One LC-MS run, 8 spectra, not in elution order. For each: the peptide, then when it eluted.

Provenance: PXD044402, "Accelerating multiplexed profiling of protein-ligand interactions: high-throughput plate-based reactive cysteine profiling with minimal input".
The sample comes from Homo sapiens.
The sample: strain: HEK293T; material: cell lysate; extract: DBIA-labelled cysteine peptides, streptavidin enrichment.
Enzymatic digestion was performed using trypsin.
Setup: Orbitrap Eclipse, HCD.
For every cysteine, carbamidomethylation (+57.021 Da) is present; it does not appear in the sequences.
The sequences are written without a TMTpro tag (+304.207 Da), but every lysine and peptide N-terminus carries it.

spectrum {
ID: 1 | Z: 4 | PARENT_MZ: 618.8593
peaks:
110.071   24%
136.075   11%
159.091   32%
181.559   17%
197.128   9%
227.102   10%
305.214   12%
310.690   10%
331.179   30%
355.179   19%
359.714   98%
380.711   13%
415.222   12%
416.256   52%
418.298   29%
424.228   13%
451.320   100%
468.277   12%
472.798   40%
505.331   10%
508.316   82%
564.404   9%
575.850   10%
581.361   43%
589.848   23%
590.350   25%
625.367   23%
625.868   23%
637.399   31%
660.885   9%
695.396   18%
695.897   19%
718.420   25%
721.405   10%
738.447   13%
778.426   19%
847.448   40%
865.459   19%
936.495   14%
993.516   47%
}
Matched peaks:
451.320 y1
637.399 y2
738.447 y3
468.277 b1
581.361 b2
718.420 b3
359.714 b3++
416.256 b4++
472.798 b5++
508.316 b6++
589.848 b7++
625.367 b8++
660.885 b9++
310.690 y2-NH3++
695.396 b10-H2O++
110.071 H immonium
136.075 Y immonium
159.091 W immonium
305.214 intact tag
590.350 b7++ iso1
625.868 b8++ iso1
695.897 b10-H2O++ iso1
Best match: YIHILAYAASVVETWK (secure)
Elution time: 155.9 minutes

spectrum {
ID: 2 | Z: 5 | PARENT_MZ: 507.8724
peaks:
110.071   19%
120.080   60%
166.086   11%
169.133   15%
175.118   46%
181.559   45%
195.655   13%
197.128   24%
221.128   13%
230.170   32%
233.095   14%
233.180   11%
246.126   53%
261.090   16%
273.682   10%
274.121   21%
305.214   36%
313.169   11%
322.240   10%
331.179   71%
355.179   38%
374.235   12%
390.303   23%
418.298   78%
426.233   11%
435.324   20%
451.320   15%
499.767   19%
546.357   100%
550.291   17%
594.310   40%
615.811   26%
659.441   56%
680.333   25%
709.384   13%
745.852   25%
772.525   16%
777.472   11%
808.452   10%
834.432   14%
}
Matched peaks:
175.118 y1
594.310 y5
426.233 y7++
499.767 y8++
550.291 y9++
615.811 y10++
680.333 y11++
745.852 y12++
418.298 b1
546.357 b2
659.441 b3
772.525 b4
834.432 y7-NH3
390.303 a1
233.095 internal-MT
246.126 internal-LC-CO
261.090 internal-ME
274.121 internal-LC
110.071 H immonium
120.080 F immonium
305.214 intact tag
Best match: IQLLCLMEMTFTRPANHR (secure)
Elution time: 130.0 minutes

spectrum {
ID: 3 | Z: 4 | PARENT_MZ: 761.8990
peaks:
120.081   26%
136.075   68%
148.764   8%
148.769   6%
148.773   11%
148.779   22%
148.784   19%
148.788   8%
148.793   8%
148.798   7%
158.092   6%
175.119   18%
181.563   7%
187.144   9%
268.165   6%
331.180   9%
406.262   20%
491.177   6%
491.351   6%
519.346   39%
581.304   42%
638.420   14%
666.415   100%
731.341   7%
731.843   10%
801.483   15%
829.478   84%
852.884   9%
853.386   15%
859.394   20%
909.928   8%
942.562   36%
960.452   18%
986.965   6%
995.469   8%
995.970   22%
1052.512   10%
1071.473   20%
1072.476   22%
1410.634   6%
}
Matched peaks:
175.119 y1
581.304 y5
859.394 y7
1071.473 y9
731.341 y12++
852.884 y14++
995.469 y17++
406.262 b1
519.346 b2
666.415 b3
829.478 b4
942.562 b5
158.092 y1-NH3
986.965 y17-NH3++
491.351 a2
638.420 a3
801.483 a4
491.177 internal-PDYD
120.081 F immonium
136.075 Y immonium
731.843 y12++ iso1
853.386 y14++ iso1
1072.476 y9 iso1
Best match: TLFYLIATLNESFRPDYDFSTAR (secure)
Elution time: 178.7 minutes

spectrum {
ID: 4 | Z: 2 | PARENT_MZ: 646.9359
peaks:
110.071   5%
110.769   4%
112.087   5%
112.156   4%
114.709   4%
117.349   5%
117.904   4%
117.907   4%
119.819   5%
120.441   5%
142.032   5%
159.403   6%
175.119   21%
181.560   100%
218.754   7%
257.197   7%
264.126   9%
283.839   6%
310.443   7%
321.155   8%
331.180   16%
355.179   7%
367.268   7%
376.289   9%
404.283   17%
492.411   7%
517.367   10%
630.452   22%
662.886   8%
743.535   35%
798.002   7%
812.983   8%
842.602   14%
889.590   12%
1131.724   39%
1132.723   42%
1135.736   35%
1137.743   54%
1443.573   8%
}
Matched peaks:
175.119 y1
889.590 y7
404.283 b1
517.367 b2
630.452 b3
743.535 b4
842.602 b5
321.155 y2-NH3
376.289 a1
112.087 R-NH3 immonium
Best match: VILLVLYR (secure)
Elution time: 118.1 minutes

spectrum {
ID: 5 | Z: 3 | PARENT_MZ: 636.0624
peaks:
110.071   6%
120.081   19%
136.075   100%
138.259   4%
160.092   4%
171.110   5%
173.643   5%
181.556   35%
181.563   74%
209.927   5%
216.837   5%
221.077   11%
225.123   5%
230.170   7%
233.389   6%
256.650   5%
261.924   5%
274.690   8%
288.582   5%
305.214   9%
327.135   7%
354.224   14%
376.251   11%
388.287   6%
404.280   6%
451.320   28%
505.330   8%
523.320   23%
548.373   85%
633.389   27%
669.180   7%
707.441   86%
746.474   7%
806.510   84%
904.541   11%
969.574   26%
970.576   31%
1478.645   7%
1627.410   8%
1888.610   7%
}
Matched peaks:
451.320 y1
548.373 y2
274.690 y2++
376.251 b1
523.320 b2
707.441 b4
806.510 b5
969.574 b6
327.135 internal-YY
120.081 F immonium
136.075 Y immonium
305.214 intact tag
970.576 b6 iso1
Best match: AFIAVYYLLPK (secure)
Elution time: 147.1 minutes

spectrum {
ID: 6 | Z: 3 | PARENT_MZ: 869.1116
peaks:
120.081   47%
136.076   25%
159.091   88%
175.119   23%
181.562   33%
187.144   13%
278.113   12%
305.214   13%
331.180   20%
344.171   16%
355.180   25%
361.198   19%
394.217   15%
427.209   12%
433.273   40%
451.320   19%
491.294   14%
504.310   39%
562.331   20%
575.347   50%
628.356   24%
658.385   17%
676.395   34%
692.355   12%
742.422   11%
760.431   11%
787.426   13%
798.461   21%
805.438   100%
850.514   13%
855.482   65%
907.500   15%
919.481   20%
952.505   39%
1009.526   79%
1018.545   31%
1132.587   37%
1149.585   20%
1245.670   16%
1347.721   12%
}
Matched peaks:
175.119 y1
361.198 y2
692.355 y5
919.481 y8
433.273 b1
504.310 b2
575.347 b3
676.395 b4
805.438 b5
952.505 b6
1009.526 b7
344.171 y2-NH3
628.356 y5-CH4SO
798.461 y7-CH4SO
855.482 y8-CH4SO
1018.545 y9-CH4SO
1132.587 y10-CH4SO
1245.670 y11-CH4SO
658.385 b4-H2O
787.426 b5-H2O
278.113 internal-NY
120.081 F immonium
136.076 Y immonium
159.091 W immonium
305.214 intact tag
Best match: QAATEFGWTLNYGGIALM[+15.9949]WR (probable); alternatively QAATEFGWTLNYGIGALM[+15.9949]WR (outside chance)
The order of two neighbouring residues is in doubt.
Elution time: 129.1 minutes

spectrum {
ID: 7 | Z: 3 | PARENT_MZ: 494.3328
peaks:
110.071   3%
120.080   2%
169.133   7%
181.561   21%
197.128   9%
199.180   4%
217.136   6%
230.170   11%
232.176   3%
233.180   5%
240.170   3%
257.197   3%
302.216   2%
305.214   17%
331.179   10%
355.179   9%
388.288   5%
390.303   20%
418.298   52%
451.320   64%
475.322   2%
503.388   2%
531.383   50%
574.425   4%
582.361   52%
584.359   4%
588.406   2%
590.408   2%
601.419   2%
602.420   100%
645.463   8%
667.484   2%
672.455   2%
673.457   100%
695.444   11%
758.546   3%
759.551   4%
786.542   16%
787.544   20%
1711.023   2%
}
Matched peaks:
451.320 y1
582.361 y2
695.444 y3
418.298 b1
531.383 b2
602.420 b3
673.457 b4
786.542 b5
390.303 a1
503.388 a2
574.425 a3
645.463 a4
758.546 a5
305.214 intact tag
Best match: ILAAIIMK (secure)
Elution time: 118.0 minutes

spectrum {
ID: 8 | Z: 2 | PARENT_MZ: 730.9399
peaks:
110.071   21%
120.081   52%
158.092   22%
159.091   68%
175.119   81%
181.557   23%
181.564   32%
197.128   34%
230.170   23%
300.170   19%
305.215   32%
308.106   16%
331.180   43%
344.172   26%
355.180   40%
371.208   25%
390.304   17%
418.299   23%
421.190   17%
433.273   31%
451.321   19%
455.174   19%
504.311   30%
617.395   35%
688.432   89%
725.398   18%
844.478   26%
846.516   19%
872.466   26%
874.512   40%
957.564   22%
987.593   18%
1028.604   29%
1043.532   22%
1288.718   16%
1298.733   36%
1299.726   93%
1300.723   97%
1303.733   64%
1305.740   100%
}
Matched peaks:
175.119 y1
844.478 y6
957.564 y7
1028.604 y8
433.273 b1
504.311 b2
617.395 b3
688.432 b4
874.512 b5
987.593 b6
158.092 y1-NH3
344.172 y2-NH3
846.516 a5
371.208 internal-LAW
159.091 W immonium
305.215 intact tag
Best match: QALAWLLWR (secure)
Elution time: 120.0 minutes